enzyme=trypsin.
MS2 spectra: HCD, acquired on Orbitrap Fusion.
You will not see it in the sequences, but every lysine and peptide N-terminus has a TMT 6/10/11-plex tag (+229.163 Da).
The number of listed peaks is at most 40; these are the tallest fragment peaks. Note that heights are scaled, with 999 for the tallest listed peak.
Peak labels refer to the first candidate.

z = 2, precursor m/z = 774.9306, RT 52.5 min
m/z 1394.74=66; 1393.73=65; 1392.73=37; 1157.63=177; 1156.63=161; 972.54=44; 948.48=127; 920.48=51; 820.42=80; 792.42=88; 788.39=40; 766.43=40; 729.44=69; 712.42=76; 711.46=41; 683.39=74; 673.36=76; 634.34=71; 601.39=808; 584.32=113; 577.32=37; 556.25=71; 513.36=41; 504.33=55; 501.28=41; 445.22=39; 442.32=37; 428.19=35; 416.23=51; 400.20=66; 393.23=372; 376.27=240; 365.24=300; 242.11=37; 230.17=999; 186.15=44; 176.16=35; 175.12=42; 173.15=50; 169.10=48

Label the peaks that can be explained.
{"y1 +K": 376.27, "y2 +Q": 504.33, "y3 +P": 601.39, "y4 +Q": 729.44, "y6 +GW": 972.54, "y8 +PS": 1156.63, "b1 +Y": 393.23, "b3 +PS": 577.32, "b4 +G": 634.34, "b5 +W": 820.42, "b6 +Q": 948.48, "y4-NH3": 712.42, "a1": 365.24, "a5": 792.42, "a6": 920.48, "int. PSG": 242.11, "int. PSGW": 428.19, "int. PSGWQ": 556.25, "whole tag": 230.17, "y8 13C": 1157.63}

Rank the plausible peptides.
YPSGWQPQK (firm, 99%)

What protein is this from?
Large ribosomal subunit protein mL49 (mRpL49, Q9VYI3), residues 79 to 87.

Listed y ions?
y1, y2, y3, y4, y6 and y8.

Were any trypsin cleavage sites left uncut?
Zero missed sites.